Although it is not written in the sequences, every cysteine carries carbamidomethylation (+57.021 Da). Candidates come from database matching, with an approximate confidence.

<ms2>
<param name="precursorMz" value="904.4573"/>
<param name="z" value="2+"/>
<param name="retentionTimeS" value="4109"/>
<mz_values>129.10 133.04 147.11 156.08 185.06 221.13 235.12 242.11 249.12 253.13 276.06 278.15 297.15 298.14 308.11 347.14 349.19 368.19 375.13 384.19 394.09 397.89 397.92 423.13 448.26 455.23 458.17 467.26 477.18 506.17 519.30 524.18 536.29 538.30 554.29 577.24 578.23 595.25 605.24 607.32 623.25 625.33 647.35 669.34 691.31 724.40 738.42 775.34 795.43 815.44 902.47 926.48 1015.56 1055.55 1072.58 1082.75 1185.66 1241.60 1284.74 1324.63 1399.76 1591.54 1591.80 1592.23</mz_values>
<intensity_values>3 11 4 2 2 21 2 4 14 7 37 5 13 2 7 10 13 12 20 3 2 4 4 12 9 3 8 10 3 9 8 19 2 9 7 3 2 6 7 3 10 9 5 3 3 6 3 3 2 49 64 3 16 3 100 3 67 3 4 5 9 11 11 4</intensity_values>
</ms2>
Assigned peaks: y1 +K at 147.11, y2 +M at 278.15, y3 +A at 349.19, y4 +V at 448.26, y5 +A at 519.30, y6 +Q at 647.35, y8 +PA at 815.44, y9 +S at 902.47, y10 +L at 1015.56, y11 +G at 1072.58, y12 +L at 1185.66, y13 +V at 1284.74, y14 +D at 1399.76, b2 +TF at 249.12, b4 +CD at 524.18, b5 +V at 623.25, y1-H2O at 129.10, y11-NH3 at 1055.55, b4-H2O at 506.17, b5-H2O at 605.24, b7-H2O at 775.34, a2 at 221.13, a5 at 595.25, internal-CD at 276.06, internal-PAQ at 297.15, internal-FC at 308.11, internal-PAQA at 368.19, internal-CDV at 375.13, internal-SPAQ at 384.19, internal-FCD at 423.13, internal-PAQAV at 467.26, internal-PAQAVA at 538.30, immonium C(cam) at 133.04
Proposed peptide: TFCDVLGLSPAQAVAMK
Chance of being right: 99%
Formula: C79H130N20O24S2; Intensity explained: 81%; Bonds covered: 14 of 16; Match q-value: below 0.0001; Source protein: Sm 20.8 (Sm 20.8, P91804); Location: 57-73; Residues whose order the peaks leave open: T1-F2, P10-A11

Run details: Organism: Schistosoma mansoni. Sample conditions: material: esophageal fragment of adult worm; time: adult, 45 days after mouse infection. Digestion enzyme: trypsin. The peptides were measured on Q Exactive HF.